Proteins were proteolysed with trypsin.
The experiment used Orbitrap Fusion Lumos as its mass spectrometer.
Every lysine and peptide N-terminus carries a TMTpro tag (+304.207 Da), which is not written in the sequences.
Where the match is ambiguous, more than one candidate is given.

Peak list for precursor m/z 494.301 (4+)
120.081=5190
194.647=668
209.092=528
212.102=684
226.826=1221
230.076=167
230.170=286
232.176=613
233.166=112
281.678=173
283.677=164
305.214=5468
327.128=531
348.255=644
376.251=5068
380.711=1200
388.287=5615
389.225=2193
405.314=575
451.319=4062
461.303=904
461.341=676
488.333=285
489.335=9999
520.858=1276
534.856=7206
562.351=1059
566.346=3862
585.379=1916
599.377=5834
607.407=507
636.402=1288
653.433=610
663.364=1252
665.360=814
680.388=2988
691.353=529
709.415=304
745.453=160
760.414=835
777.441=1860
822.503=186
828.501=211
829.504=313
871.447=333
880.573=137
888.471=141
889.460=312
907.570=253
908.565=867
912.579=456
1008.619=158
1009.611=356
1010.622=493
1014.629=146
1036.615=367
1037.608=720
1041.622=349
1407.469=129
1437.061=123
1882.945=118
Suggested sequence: ALFKEPNDK
Assignment confidence: firm, 99%
Lower-ranked matches: none
Modifications: only the fixed ones
Chemical formula: C72[13C]21H151N15[15N]6O24
Calculated monoisotopic mass: 1973.1767 Da
Marked peaks: y1 (451.319) | y2 (566.346) | y2 2+ (283.677) | y3 (680.388) | y4 (777.441) | y4 2+ (389.225) | b1 (376.251) | b2 (489.335) | b3 (636.402) | b4 2+ (534.856) | b5 2+ (599.377) | y3-NH3 (663.364) | y4-NH3 (760.414) | y4-NH3 2+ (380.711) | y5-H2O (888.471) | y5-NH3 (889.460) | a1 (348.255) | a2 (461.341) | PN internal (212.102) | ND internal (230.076) | PND internal (327.128) | KE internal (562.351) | FKE internal (709.415) | LFKE internal (822.503) | Imm-F (120.081) | intact tag (305.214)